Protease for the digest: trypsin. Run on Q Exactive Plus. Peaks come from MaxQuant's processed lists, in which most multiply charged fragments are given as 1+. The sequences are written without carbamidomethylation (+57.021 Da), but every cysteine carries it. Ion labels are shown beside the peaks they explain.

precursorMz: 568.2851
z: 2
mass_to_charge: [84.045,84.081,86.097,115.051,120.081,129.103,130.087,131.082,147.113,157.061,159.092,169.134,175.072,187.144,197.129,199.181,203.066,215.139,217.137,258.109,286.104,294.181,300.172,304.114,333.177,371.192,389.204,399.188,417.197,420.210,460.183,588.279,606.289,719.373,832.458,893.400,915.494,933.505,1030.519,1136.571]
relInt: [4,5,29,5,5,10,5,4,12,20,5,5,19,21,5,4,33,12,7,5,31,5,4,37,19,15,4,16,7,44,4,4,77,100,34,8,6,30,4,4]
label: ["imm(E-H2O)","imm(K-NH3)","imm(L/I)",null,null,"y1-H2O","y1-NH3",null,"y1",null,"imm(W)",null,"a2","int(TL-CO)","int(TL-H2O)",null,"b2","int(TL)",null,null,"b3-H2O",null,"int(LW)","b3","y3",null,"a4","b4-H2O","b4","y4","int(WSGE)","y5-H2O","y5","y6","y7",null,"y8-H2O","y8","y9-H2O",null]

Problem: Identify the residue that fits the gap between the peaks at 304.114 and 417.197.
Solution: Taking the difference yields 113.083, in agreement with leucine or isoleucine (L/I), residue mass 113.084.

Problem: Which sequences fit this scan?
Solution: SDTLLWSGEK (99%)

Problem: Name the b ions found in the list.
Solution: b2, b3 and b4.

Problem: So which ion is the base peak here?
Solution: The signal at m/z 719.373 corresponds to y6, namely the last 6 residues (LWSGEK), charge 1+.

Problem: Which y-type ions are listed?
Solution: y1, y3, y4, y5, y6, y7 and y8.